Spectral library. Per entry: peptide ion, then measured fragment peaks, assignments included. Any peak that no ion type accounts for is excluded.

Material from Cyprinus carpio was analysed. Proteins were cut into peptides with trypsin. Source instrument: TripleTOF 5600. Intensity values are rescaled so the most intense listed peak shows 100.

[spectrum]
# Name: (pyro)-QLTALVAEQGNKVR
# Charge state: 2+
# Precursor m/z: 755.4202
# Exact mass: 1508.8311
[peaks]
{175.122, 7} y1
{225.124, 15} b2
{308.157, 15} b3-H2O
{309.148, 7} b3-NH3
{326.172, 33} b3
{379.199, 48} b4-H2O
{397.211, 66} b4
{510.293, 25} b5
{701.404, 44} y6
{746.903, 7} prec-NH3^2
{830.450, 51} y7
{901.495, 100} y8
{1000.555, 82} y9
Conf.: firm, 99%

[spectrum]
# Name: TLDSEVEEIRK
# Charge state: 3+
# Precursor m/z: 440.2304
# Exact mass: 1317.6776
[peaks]
{102.056, 19} imm. E
{187.144, 99} a2
{215.138, 19} b2
{387.227, 24} y6^2
{416.301, 43} y3
{495.270, 24} y8^2
{552.783, 87} y9^2
{674.382, 100} y5
{773.443, 53} y6
{884.486, 14} y7-H2O
{902.496, 19} y7
{989.529, 14} y8
Conf.: firm, 99%

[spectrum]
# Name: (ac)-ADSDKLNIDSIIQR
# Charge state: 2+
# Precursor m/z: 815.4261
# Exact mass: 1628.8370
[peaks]
{229.080, 9} b2
{303.179, 9} y2
{316.113, 12} b3
{356.227, 4} internal KLN
{529.352, 6} y4
{541.233, 13} b5-H2O
{559.239, 11} b5
{616.373, 60} y5
{654.320, 22} b6-H2O
{672.317, 17} b6
{731.398, 33} y6
{769.348, 11} b7-NH3
{806.915, 2} prec-NH3^2
{844.489, 42} y7
{941.515, 7} y8-NH3
{958.540, 100} y8
{1071.596, 83} y9
{1182.683, 4} y10-NH3
{1199.702, 22} y10
Conf.: firm, 99%

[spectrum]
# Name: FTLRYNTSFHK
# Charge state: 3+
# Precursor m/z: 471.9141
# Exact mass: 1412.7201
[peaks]
{120.081, 100} imm. F
{136.077, 24} imm. Y
{147.113, 15} y1
{221.132, 30} a2
{231.113, 18} b2-H2O
{518.270, 4} y4
{526.776, 18} y8^2
{565.789, 15} b9^2
{583.305, 52} y9^2
{633.835, 58} y10^2
{634.327, 15} b10^2
{795.426, 43} b6
{878.413, 9} y7-H2O
{1034.521, 21} y8-H2O
{1035.514, 23} y8-NH3
{1052.521, 27} y8
Conf.: firm, 99%